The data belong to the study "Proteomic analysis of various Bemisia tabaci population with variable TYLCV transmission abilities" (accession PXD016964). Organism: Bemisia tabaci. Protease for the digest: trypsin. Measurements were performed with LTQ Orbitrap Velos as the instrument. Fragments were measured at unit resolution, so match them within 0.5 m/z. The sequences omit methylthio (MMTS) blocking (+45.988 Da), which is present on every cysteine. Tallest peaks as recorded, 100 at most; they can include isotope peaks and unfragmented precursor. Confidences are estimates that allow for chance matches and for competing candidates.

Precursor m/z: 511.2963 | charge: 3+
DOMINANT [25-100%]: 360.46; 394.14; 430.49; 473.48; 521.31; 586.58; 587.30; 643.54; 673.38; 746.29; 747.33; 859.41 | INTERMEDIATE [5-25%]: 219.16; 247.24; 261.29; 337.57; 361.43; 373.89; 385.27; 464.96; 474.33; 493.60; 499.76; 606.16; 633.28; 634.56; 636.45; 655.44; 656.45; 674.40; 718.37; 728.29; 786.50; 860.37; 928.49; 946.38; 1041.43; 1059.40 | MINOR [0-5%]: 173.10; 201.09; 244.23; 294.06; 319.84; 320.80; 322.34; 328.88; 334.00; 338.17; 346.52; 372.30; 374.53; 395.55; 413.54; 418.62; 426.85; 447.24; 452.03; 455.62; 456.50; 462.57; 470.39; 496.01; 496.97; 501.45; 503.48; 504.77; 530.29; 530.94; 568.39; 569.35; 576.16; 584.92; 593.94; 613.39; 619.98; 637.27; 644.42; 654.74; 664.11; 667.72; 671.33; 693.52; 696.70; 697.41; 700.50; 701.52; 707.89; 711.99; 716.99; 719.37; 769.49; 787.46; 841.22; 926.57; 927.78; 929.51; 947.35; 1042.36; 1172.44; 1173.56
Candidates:
1. VFVDDGLISLIVNK, 0.99
Precursor error: +0.9 ppm
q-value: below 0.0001
Measured neutral mass: 1530.867 Da
Fragment annotation: 219.16 a2, 247.24 b2, 261.29 y2, 337.57 y6(2+), 360.46 y3, 361.43 y3 iso1, 394.14 y7(2+), 430.49 b8(2+), 464.96 b9-H2O(2+), 473.48 y4, 474.33 y4 iso1, 521.31 b10-H2O(2+), 530.29 b10(2+), 586.58 y5, 587.30 b11(2+), 593.94 y11(2+), 633.28 b6, 634.56 y12-H2O(2+), 636.45 b12(2+), 643.54 y12(2+), 655.44 y6-H2O, 673.38 y6, 674.40 y6 iso1, 693.52 b13(2+), 716.99 y13(2+), 746.29 b7, 747.33 b7 iso1, 786.50 y7, 787.46 y7 iso1, 859.41 b8, 860.37 b8 iso1, 928.49 b9-H2O, 929.51 b9-H2O iso1, 946.38 b9, 947.35 b9 iso1, 1059.40 b10